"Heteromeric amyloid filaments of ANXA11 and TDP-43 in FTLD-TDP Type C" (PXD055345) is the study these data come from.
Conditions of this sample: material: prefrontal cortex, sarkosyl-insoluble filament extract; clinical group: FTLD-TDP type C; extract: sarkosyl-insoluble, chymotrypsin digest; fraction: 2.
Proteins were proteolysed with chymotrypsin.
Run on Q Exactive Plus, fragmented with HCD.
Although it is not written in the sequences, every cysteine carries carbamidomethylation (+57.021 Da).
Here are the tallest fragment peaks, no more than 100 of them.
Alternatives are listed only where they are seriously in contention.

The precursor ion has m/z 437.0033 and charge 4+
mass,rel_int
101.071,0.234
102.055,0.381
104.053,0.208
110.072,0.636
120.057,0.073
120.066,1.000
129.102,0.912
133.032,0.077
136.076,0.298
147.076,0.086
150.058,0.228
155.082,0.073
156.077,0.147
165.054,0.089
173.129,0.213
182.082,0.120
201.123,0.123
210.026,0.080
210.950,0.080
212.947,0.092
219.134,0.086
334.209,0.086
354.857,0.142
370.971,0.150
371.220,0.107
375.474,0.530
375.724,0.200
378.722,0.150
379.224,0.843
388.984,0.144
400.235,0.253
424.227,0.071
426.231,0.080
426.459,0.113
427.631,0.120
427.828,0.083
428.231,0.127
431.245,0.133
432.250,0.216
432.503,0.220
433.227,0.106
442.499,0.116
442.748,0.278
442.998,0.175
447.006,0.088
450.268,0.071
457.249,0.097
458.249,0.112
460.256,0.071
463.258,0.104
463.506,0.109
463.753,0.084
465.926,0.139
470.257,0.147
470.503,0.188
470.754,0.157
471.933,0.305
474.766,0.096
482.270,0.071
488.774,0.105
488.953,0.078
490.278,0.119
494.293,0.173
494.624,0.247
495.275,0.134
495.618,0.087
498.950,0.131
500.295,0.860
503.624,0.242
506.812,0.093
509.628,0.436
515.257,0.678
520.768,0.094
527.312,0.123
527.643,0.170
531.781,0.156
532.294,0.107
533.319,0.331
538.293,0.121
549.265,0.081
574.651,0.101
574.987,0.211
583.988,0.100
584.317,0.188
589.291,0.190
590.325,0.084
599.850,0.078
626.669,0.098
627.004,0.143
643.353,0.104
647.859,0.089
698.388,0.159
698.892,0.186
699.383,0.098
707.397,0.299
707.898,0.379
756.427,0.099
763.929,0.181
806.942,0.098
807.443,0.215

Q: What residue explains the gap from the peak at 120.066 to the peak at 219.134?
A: The spacing comes out at 99.068. That corresponds to valine (V), residue mass 99.068.

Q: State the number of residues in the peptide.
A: Residues: 15.

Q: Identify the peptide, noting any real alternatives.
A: DRKDIKKGEKNTIVT
Posterior probability: 99%

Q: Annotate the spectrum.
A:
| m/z | ion |
|---|---|
| 102.055 | y(1)-H2O |
| 120.066 | y(1) |
| 201.123 | y(2)-H2O |
| 219.134 | y(2) |
| 378.722 | b(6)^2 |
| 400.235 | b(3) |
| 431.245 | y(8)^2 |
| 432.503 | precursor-H2O^4 |
| 471.933 | b(12)^3 |
| 509.628 | b(13)^3 |
| 515.257 | b(4) |
| 599.850 | b(10)^2 |
| 647.859 | b(11)-H2O^2 |
| 698.388 | b(12)-H2O^2 |
| 698.892 | b(12)-NH3^2 |
| 707.397 | b(12)^2 |
| 707.898 | b(12)^2 iso1 |
| 756.427 | b(6) |
| 763.929 | b(13)^2 |

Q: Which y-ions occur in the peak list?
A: y1, y2 and y8.